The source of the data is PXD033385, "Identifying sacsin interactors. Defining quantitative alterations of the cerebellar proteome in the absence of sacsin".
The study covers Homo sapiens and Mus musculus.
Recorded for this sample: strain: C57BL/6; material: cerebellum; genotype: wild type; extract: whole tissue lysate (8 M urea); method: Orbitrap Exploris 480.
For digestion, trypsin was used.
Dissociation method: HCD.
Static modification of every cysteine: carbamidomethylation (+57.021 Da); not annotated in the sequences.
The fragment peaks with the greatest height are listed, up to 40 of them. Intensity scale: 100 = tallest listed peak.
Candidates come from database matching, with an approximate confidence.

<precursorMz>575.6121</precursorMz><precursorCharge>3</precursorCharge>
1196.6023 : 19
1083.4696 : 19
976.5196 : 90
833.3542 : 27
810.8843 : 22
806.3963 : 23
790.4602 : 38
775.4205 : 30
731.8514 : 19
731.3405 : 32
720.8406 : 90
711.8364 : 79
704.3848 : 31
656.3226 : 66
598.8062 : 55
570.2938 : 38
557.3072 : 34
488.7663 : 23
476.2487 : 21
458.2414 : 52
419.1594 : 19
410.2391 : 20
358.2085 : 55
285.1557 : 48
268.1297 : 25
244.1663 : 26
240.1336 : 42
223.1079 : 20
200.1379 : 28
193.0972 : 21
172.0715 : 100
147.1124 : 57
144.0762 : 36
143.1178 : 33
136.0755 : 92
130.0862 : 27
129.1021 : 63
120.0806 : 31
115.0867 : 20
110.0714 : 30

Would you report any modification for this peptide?
Nope.

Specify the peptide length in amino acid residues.
15 residues.

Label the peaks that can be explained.
147.11 y1; 358.21 y3; 790.46 y6; 976.52 y8; 488.77 y8 2+; 570.29 y9 2+; 1196.60 y10; 598.81 y10 2+; 656.32 y11 2+; 720.84 y12 2+; 172.07 b2; 285.16 b3; 129.10 y1-H2O; 130.09 y1-NH3; 711.84 y12-H2O 2+; 268.13 b3-NH3; 144.08 a2; 136.08 Imm-Y

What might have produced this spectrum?
NGLEDGYGEYRIPNK [0.99]